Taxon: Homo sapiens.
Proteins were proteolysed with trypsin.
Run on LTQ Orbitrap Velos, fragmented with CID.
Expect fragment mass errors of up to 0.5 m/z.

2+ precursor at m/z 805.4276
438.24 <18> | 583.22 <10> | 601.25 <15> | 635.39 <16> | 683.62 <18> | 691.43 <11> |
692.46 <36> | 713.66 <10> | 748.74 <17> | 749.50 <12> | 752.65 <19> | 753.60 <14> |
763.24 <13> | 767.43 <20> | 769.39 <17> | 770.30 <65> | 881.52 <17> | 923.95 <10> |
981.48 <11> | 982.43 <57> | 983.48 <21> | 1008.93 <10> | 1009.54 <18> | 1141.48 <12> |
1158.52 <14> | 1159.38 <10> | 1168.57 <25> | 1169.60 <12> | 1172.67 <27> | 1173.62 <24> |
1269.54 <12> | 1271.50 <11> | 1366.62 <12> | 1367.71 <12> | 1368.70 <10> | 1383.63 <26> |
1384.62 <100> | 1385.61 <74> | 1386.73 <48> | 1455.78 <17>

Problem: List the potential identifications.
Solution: LLNTWTNR(+10)YPDAK(+8) - 0.99

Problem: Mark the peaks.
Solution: 438.24 [y4], 601.25 [y5], 767.43 [y6], 881.52 [y7], 982.43 [y8], 1168.57 [y9], 1383.63 [y11], 692.46 [y11(2+)], 1009.54 [b8], 1172.67 [b9], 1384.62 [b11], 1455.78 [b12], 583.22 [y5-18], 1367.71 [b11-17], 635.39 [y10(2+) or b10(2+)], 1269.54 [y10 or b10], 1366.62 [b11-18 or y11-17], 983.48 [y8 M+1], 1169.60 [y9 M+1], 1173.62 [b9 M+1], 1368.70 [b11-17 M+1], 1385.61 [b11 M+1]

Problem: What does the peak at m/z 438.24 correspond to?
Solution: The peak at m/z 438.24 is the ion y4, which here means the last 4 residues (PDAK), charge 1+.

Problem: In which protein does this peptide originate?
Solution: DNA-dependent protein kinase catalytic subunit (PRKDC, P78527), residues 3160 to 3172.

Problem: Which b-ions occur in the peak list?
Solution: b8, b9, b11 and b12.